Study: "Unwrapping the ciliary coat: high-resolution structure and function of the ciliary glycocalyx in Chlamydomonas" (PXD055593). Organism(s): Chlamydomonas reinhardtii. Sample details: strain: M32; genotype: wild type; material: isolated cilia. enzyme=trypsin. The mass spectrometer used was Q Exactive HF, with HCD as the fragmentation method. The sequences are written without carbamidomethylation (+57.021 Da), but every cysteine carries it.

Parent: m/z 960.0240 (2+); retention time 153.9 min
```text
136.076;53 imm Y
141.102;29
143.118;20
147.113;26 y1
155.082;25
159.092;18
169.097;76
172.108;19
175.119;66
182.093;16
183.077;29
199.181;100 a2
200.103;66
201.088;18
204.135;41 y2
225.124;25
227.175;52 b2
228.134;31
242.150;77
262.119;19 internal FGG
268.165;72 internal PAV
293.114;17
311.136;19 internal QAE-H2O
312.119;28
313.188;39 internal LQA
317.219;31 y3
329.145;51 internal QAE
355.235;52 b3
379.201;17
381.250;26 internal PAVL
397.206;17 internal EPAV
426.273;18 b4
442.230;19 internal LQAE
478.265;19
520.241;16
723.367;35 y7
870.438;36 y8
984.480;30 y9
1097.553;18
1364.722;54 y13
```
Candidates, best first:
* ILQAEPAVLNFGGYELGK (confidence 99%)
Calculated monoisotopic mass: 1918.0200 Da
Error: +7.0 ppm
Observed mass: 1918.033 Da
Order taken from the database: P6-L9, G12-E15